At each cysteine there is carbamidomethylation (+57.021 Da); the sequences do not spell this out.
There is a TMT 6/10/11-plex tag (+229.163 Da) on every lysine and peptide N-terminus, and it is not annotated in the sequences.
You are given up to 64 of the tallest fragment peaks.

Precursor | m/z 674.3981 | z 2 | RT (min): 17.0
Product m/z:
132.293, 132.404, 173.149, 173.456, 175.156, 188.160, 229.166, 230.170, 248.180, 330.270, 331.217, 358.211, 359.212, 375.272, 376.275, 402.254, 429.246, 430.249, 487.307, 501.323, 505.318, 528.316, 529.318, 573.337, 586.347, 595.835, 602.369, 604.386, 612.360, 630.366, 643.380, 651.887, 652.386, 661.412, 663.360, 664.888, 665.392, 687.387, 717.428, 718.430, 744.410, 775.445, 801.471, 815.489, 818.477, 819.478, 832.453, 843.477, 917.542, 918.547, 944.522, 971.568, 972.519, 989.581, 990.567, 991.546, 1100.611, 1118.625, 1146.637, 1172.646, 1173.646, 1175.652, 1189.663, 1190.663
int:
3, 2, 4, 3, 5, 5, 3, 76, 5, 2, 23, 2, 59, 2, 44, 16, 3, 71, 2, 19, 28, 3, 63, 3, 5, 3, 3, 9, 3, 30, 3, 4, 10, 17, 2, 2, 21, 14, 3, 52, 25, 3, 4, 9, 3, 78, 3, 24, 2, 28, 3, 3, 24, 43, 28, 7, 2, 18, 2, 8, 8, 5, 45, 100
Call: EAVTGGVEK - secure, 99%
Elemental formula: C53[13C]8H104N12[15N]2O19; Share of listed intensity explained: 71%; Bond coverage: 8 of 8; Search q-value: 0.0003; Protein: Histone H2B.3 (At2g28720, Q9SI96); Residues: 44-52; Residues the ladder does not order: none
Matched peaks: 376.275: y1, 505.318: y2, 604.386: y3, 661.412: y4, 718.430: y5, 819.478: y6, 918.547: y7, 989.581: y8, 359.212: b1, 430.249: b2, 529.318: b3, 630.366: b4, 687.387: b5, 744.410: b6, 843.477: b7, 972.519: b8, 487.307: y2-H2O, 801.471: y6-H2O, 971.568: y8-H2O, 612.360: b4-H2O, 331.217: a1, 402.254: a2, 501.323: a3, 602.369: a4, 944.522: a8, 665.392: precursor-H2O++, 230.170: cleaved tag

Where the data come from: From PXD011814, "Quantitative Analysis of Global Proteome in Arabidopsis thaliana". The material is from Arabidopsis thaliana. The sample was digested using trypsin. Fragmentation was carried out by HCD, with Q Exactive as the instrument.